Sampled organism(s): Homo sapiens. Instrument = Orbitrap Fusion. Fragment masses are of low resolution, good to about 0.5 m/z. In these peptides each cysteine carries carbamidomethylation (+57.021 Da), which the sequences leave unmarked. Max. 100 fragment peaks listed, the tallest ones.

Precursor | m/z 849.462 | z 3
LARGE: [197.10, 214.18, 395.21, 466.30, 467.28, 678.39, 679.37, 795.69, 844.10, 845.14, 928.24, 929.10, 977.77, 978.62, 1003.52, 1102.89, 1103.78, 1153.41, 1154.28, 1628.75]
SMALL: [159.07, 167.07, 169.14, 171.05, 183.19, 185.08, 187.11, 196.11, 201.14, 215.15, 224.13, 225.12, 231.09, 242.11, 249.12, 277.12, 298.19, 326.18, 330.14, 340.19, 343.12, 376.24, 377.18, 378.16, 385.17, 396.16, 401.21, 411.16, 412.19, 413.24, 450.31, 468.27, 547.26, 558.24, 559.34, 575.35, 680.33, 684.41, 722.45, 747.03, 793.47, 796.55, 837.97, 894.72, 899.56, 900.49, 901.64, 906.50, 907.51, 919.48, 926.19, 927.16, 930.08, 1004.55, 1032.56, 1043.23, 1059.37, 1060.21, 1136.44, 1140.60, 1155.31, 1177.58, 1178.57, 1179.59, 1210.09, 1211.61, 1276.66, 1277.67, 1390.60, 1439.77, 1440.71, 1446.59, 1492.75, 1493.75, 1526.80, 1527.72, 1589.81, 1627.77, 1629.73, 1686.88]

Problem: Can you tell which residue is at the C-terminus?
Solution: Arginine, R.

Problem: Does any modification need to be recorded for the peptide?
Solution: Reportable modification: yes; a heavy SILAC label on R10 and a heavy SILAC label on R23.

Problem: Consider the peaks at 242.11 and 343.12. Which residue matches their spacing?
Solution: The observed gap, 101.01, agrees with the residue mass of threonine (T), 101.05.

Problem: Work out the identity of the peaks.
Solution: y1 = 185.08 | y2 = 298.19 | y3 = 395.21 | y4 = 466.30 | y6 = 678.39 | y7 = 793.47 | y8 = 906.50 | y10 = 1136.44 | y16^2 = 899.56 | y17^2 = 928.24 | y18^2 = 977.77 | y19^2 = 1059.37 | y20^2 = 1102.89 | y21^2 = 1153.41 | y22^2 = 1210.09 | b2 = 242.11 | b3 = 343.12 | y1-18 = 167.07 | y3-18 = 377.18 | b2-18 = 224.13 | b3-17 = 326.18 | b4-17 = 413.24 | b5-18 = 575.35 | b17-18^2 = 926.19 | a2 = 214.18 | y3 13C = 396.16 | y4 13C = 467.28 | y6 13C = 679.37

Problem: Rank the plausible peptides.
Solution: QLTSYVGSVR[+10.0083]PLVTELDPDAPIR[+10.0083] (secure)

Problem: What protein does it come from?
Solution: Nuclear pore complex protein Nup107 (NUP107, P57740), residues 308 to 330.